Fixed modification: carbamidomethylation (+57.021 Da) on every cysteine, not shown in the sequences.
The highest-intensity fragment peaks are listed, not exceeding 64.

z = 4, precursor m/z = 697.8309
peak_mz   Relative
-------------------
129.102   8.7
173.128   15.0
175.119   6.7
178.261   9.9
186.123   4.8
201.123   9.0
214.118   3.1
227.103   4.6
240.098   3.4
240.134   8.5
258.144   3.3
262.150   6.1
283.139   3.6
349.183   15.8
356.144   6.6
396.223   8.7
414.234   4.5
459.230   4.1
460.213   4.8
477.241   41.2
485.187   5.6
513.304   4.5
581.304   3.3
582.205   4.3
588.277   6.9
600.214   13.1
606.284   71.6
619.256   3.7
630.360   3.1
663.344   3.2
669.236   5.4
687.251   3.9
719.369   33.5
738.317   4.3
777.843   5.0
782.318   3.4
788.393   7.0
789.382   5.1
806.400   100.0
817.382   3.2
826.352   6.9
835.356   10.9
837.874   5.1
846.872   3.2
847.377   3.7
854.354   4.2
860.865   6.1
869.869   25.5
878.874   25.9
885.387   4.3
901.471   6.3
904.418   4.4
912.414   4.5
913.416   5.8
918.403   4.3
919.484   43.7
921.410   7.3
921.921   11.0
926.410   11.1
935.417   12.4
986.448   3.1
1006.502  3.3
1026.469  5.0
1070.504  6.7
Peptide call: EKTMM(+15.99)TFGKPEEEDSILSLEQSSR - tentative / EKTM(+15.99)MTFGKPEEEDSILSLEQSSR - tentative
Measured neutral mass: 2787.294 Da
Fragment assignments for the first candidate: 806.40 y7 | 606.28 y5 | 919.48 y8 | 477.24 y4 | 719.37 y6 | 878.87 b15²⁺ | 869.87 b15-H2O²⁺ | 349.18 y3 | 173.13 int(SI-CO) | 600.21 int(PEEED) | 935.42 b16²⁺ | 926.41 b16-H2O²⁺ | 835.36 b14²⁺ | 201.12 int(SI) | 240.13 b2-H2O | 788.39 y7-H2O | 826.35 b14-H2O²⁺ | 588.28 y5-H2O | 175.12 y1 | 1070.50 b9 | 356.14 int(PEE) | 901.47 y8-H2O | 262.15 y2 | 485.19 int(PEEE) | 777.84 b13²⁺ | 1026.47 b18-H2O²⁺ | 186.12 int(GK) | 460.21 y4-NH3 | 227.10 int(PE) | 885.39 b7 | 738.32 b6 | 459.23 y4-H2O | 687.25 int(PEEEDS) | 619.26 b5-H2O | 258.14 b2 | 1006.50 b9-CH4SO

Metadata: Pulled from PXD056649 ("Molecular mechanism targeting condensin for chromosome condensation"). Sample organism: Saccharomyces cerevisiae. The sample: material: recombinant full-length Sgo1 with condensin holo-complex; treatment: BS3 crosslinking; extract: gel band, GluC then trypsin digest. Enzyme: trypsin. Analysis was carried out on Orbitrap Fusion Lumos.